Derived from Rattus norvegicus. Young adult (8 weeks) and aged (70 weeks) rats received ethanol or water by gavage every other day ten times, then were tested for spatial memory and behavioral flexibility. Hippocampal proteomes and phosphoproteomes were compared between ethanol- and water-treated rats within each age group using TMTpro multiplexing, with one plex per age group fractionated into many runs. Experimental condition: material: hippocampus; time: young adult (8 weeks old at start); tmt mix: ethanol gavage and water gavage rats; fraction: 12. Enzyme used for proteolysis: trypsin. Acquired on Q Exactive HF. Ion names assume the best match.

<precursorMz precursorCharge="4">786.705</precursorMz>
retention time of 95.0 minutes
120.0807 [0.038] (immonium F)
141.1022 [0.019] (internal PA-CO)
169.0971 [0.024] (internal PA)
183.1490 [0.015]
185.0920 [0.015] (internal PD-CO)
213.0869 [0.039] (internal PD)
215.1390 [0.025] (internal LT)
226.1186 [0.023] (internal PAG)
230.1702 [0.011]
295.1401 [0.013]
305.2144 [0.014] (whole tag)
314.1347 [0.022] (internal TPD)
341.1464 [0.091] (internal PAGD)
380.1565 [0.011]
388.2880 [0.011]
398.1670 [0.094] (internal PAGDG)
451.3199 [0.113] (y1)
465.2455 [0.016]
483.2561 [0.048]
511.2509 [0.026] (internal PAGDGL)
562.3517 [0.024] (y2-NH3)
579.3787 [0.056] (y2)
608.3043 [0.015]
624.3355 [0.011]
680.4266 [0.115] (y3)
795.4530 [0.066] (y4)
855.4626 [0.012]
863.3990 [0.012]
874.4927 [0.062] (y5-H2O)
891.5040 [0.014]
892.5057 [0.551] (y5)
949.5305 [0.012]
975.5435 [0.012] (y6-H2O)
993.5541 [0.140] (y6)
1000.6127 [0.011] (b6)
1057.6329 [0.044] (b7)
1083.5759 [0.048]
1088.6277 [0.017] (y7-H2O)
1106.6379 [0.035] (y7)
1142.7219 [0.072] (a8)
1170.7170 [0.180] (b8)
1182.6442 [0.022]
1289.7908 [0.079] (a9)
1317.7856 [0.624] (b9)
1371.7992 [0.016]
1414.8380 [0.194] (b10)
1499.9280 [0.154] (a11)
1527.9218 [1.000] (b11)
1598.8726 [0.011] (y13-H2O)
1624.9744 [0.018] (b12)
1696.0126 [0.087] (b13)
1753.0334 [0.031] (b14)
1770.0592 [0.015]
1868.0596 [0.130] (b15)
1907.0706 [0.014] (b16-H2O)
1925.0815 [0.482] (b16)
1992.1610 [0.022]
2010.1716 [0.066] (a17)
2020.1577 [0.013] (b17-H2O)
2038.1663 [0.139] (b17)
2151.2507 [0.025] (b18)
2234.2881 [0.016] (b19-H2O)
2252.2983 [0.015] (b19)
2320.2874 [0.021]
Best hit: [TMTpro]-ERPISLGIFPLPAGDGLLTPDTQK[TMTpro] - firm
Intensity explained: 94%; Bonds covered: 18 of 23; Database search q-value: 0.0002; Taxon: Rattus norvegicus; Order not shown by the fragments: E1-L6